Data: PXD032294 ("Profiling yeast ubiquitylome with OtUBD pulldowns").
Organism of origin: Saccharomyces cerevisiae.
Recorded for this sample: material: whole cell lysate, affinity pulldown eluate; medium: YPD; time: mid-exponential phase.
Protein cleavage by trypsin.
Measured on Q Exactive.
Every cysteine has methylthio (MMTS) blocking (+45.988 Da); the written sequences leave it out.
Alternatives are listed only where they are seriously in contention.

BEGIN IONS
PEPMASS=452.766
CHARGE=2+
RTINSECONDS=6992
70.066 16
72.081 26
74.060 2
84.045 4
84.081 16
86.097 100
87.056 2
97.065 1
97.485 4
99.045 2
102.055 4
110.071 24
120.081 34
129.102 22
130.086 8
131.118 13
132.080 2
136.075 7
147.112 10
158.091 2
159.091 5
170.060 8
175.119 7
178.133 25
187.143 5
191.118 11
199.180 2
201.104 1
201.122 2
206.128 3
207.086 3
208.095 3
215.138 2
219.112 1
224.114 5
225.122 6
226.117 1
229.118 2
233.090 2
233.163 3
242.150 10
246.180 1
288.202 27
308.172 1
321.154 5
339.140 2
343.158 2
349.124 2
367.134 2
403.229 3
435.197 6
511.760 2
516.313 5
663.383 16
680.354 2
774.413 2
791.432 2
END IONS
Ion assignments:
ion	m/z
immonium Q-NH3	84.045
immonium L/I	86.097
immonium F	120.081
y1-NH3+	158.091
y1+	175.119
internal ID-CO	201.122
b2-NH3+	225.122
internal ID	229.118
b2+	242.150
y2+	288.202
y3+	403.229
y4+	516.313
y5+	663.383
y6-NH3+	774.413
Top hit: LQFIDLR
ID confidence: 99%
Runners-up: nothing close
Modifications: none
Theoretical neutral mass: 903.5178 Da
Matched intensity: 46%
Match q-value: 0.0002
Protein: F-box protein DAS1 (DAS1, P47005)
Location: 387-393
Protein's organism: Saccharomyces cerevisiae
Stretches of unproven order: L1-Q2